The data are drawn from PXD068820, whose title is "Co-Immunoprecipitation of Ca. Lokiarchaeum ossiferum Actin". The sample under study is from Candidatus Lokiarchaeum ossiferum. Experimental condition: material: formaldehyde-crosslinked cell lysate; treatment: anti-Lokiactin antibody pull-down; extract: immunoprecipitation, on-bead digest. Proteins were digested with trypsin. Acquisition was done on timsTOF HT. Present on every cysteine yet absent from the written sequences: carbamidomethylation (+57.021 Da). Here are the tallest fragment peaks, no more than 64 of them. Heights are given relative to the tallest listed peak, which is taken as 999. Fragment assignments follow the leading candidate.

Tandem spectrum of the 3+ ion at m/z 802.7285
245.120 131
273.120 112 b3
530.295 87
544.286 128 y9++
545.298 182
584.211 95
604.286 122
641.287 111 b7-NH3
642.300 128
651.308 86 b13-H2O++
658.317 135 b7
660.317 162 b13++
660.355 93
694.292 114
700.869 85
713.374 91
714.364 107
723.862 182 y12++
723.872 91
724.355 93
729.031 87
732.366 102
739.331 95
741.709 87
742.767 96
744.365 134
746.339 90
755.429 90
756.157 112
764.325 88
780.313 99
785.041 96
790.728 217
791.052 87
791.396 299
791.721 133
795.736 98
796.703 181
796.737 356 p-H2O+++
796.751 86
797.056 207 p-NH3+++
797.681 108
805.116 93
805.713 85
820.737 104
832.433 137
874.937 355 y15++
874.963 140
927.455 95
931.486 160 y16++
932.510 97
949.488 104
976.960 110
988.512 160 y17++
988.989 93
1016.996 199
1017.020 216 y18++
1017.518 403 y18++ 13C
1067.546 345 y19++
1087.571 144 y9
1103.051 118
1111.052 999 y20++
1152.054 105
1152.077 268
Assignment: NASTGNISSKPFDPFDELEPIK
ID confidence: 90%
Mods: none; Molecular formula: C107H164N26O37; Explained intensity: 43%; Backbone bonds with an ion: 8 of 21; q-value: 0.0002; Species: Candidatus Lokiarchaeum; Precursor neutral mass: 2405.164 Da; Stretches of unproven order: N1-A2, S8-K10, P11-D13, P14-K22